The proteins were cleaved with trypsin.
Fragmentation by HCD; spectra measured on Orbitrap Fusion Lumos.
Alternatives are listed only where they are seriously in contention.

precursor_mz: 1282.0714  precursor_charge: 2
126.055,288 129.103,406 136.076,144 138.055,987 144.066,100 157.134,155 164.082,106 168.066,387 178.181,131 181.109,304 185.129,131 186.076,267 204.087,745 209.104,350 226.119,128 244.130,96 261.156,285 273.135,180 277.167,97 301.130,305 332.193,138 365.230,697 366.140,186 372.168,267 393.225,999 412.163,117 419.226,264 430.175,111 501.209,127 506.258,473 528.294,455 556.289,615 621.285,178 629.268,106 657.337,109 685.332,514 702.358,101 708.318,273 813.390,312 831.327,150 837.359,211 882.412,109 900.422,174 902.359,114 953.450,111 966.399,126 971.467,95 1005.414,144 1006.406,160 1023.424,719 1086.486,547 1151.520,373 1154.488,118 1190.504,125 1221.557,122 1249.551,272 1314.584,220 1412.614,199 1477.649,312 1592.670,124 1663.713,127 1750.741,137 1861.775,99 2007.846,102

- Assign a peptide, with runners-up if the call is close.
  AIAHYEQSADYYKGEESN[+0.9840]SSANK
Confidence: 0.99

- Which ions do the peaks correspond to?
  y1-H2O at 129.103; Imm-Y at 136.076; a2 at 157.134; int(AH-CO) at 181.109; b2 at 185.129; int(AH) at 209.104; y2-NH3 at 244.130; y2 at 261.156; int(HY-CO) at 273.135; int(HY) at 301.130; y3 at 332.193; a4 at 365.230; int(AHY) at 372.168; b4 at 393.225; int(HYE-H2O) at 412.163; y4 at 419.226; int(HYE) at 430.175; int(AHYE) at 501.209; y5 at 506.258; a5 at 528.294; b5 at 556.289; y6 at 621.285; a6 at 657.337; b6 at 685.332; y7 at 708.318; b7 at 813.390; y8 at 837.359; b8-H2O at 882.412; b8 at 900.422; b9-H2O at 953.450; y9 at 966.399; b9 at 971.467; y10-H2O at 1005.414; y10-NH3 at 1006.406; y10 at 1023.424; b10 at 1086.486; y11 at 1151.520; y20++ at 1154.488; a11 at 1221.557; b11 at 1249.551; y12 at 1314.584; b12 at 1412.614; y13 at 1477.649; y14 at 1592.670; y15 at 1663.713; y16 at 1750.741; y17-NH3 at 1861.775; y18 at 2007.846